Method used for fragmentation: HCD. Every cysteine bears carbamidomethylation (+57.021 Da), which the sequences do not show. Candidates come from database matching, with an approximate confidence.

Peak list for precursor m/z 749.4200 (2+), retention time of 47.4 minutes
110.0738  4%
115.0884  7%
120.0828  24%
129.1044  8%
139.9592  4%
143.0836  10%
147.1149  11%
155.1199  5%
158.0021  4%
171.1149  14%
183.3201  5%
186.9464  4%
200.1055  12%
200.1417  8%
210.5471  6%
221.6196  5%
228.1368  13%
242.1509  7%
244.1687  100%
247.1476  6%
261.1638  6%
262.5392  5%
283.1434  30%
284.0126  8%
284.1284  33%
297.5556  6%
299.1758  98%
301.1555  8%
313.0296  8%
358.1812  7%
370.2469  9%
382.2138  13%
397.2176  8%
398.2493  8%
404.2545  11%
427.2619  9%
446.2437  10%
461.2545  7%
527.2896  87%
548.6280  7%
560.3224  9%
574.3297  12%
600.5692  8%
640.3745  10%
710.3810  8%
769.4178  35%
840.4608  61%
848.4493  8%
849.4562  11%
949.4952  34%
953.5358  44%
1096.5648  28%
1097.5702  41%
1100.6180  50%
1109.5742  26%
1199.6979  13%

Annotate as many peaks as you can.
120.0828,imm F
129.1044,y1-H2O
147.1149,y1
171.1149,b2
200.1055,internal AQ
200.1417,internal QV-CO
228.1368,internal QV
244.1687,y2
247.1476,internal VF
261.1638,internal FL
284.1284,internal PAD
299.1758,b3
370.2469,a4
398.2493,b4
427.2619,internal LAEI
446.2437,internal AQVF
527.2896,y5
640.3745,y6
769.4178,y7
840.4608,y8
953.5358,y9
1100.6180,y10

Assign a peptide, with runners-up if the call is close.
VAQVFLAEIPADPK (0.90)

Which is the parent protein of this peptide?
Dedicator of cytokinesis protein 8 (DOCK8, Q8NF50), residues 1992 to 2005.

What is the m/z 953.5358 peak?
At m/z 953.5358 the ion is y9, which denotes the last 9 residues (LAEIPADPK), charge 1+.

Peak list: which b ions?
b2, b3 and b4.